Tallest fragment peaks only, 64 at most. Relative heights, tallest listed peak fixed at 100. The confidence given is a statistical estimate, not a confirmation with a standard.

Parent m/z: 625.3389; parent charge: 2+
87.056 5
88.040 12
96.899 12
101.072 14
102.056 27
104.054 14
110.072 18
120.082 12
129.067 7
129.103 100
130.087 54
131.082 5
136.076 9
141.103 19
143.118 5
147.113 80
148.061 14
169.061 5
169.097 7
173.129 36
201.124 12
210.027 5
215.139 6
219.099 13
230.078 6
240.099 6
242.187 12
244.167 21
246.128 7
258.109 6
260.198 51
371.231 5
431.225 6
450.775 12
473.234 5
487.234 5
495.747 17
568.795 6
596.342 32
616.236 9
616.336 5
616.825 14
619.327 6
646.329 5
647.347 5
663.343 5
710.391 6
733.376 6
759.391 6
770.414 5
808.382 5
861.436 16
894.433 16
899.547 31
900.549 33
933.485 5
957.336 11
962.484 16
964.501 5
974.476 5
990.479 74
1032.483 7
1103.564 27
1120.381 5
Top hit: IWRYNQELK - 98%
Modifications: none
Formula: C58H88N16O15
Order taken from the database: W2-Y4
Peak annotations: y1-18 129.103; y1 147.113; b7 990.479; y1-17 130.087; y2 260.198; b8 1103.564; E immonium 102.056; b7^2 495.747; b6 861.436; a7 962.484; Q immonium 101.072; precursor-17^2 616.825; y2-18 242.187; Y immonium 136.076; b6^2 431.225; y8^2 568.795; b4 619.327; b5 733.376; N immonium 87.056; y3-18 371.231; y7-17 933.485; b7-17^2 487.234; precursor-18^2 616.336

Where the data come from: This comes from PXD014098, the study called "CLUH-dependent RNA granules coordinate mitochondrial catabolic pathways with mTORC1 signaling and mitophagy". The sample originates from Mus musculus. Recorded for this sample: material: primary hepatocytes; genotype: liver-specific Cluh knockout. Protease used: trypsin. The instrument in this experiment was Q Exactive; ions were fragmented by HCD.